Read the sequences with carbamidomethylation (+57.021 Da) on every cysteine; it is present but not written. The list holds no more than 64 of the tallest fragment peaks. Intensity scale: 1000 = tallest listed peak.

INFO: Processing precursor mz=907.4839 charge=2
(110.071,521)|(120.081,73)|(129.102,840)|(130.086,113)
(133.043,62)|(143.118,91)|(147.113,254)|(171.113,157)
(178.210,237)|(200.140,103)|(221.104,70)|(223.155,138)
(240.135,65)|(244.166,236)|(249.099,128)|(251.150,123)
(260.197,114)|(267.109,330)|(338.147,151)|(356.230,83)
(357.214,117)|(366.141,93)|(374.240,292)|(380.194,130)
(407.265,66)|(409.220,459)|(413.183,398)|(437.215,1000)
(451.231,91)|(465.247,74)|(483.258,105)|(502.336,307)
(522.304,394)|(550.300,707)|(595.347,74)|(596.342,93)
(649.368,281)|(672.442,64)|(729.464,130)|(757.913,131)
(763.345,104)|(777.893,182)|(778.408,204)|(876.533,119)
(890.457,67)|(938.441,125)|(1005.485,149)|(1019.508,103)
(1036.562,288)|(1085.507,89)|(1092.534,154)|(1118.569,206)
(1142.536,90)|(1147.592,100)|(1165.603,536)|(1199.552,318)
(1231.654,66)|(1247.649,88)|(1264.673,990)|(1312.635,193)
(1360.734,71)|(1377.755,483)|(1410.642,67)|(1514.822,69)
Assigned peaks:
imm. H	110.07
imm. F	120.08
y_1-H2O	129.10
y_1-NH3	130.09
imm. C(cam)	133.04
a_2	143.12
y_1	147.11
b_2	171.11
int. HI-CO	223.16
int. EH-H2O	249.10
int. HI	251.15
y_2	260.20
int. EH	267.11
int. AEH	338.15
y_3-H2O	356.23
y_3-NH3	357.21
y_3	374.24
int. EHI	380.19
a_4	409.22
b_4	437.22
int. AEHI	451.23
y_4	502.34
a_5	522.30
b_5	550.30
b_6	649.37
y_6	672.44
y_7	729.46
y_13++	757.91
b_14++	777.89
b_7	778.41
y_8	876.53
b_8	938.44
y_9	1036.56
b_9	1085.51
b_10	1142.54
y_10-H2O	1147.59
y_10	1165.60
b_11	1199.55
y_11-NH3	1247.65
y_11	1264.67
b_12	1312.64
y_12-NH3	1360.73
y_12	1377.76
y_13	1514.82
Rank 1: VAEHIVECFGGIKNIK - 0.99
Calculated monoisotopic mass: 1812.9556 Da; Share of listed intensity explained: 82%; Order not fixed by the main ion series: V1-A2

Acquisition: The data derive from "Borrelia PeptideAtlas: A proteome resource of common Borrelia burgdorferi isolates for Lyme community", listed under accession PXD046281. In terms of species, the sample is from Borreliella burgdorferi. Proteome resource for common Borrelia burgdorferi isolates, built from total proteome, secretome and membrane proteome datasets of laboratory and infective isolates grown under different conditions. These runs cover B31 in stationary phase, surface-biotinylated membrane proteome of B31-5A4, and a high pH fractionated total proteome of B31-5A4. Recorded for this sample: run type: fraction series; strain: B31-5A4; extract: total proteome, high pH reversed-phase fractionation; fraction: fraction 10.